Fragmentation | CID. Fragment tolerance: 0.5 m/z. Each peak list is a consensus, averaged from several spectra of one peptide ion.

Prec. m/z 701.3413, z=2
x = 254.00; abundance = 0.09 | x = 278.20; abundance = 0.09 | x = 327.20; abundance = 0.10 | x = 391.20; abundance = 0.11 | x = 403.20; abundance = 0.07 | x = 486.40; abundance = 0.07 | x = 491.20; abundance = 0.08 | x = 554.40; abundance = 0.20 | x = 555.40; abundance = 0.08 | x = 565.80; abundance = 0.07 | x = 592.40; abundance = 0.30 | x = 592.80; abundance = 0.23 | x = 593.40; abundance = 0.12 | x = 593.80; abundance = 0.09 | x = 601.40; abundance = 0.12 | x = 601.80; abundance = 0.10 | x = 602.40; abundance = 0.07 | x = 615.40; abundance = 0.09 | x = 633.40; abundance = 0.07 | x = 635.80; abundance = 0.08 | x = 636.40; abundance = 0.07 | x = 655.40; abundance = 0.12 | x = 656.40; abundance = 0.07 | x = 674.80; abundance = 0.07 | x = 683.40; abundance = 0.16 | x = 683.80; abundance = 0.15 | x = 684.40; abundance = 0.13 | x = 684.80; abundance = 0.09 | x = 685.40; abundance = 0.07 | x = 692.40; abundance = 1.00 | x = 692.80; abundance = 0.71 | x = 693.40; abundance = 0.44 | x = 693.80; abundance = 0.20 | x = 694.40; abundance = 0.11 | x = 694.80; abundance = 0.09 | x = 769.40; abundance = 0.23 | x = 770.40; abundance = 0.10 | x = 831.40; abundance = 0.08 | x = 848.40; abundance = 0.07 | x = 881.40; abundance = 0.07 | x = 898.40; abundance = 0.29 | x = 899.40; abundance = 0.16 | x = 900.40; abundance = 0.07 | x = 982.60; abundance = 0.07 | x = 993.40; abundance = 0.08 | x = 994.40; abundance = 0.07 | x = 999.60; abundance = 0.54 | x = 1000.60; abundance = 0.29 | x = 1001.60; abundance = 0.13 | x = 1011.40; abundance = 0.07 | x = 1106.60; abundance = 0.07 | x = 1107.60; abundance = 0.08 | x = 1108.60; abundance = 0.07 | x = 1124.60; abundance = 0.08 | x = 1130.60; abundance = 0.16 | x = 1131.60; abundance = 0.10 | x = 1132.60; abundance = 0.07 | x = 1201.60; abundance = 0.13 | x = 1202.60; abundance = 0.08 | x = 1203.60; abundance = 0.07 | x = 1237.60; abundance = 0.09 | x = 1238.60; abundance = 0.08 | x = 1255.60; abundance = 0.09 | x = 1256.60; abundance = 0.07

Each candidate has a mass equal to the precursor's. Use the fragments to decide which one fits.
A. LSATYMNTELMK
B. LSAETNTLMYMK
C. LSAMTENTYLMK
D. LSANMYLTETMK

C, sequence LSAMTENTYLMK. Matched fragment ions of the b and y series: 9 for A, 10 for B, 17 for C and 7 for D.

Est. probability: 99%
Annotated peaks: y2 = 278.20 | y3 = 391.20 | b4 = 403.20 | b5-H2O = 486.40 | y4 = 554.40 | y4 iso1 = 555.40 | y9²⁺ = 565.80 | y10-H2O²⁺ = 592.40 | y10²⁺ = 601.40 | b6-H2O = 615.40 | b6 = 633.40 | y5 = 655.40 | p-H2O²⁺ = 692.40 | y6 = 769.40 | y6 iso1 = 770.40 | b8-NH3 = 831.40 | b8 = 848.40 | y7-NH3 = 881.40 | y7 = 898.40 | y7 iso1 = 899.40 | y8-NH3 = 982.60 | b9-H2O = 993.40 | y8 = 999.60 | y8 iso1 = 1000.60 | b9 = 1011.40 | b10-H2O = 1106.60 | b10-NH3 = 1107.60 | b10 = 1124.60 | y9 = 1130.60 | y9 iso1 = 1131.60 | y10 = 1201.60 | y10 iso1 = 1202.60 | b11-H2O = 1237.60 | b11 = 1255.60 | b11 iso1 = 1256.60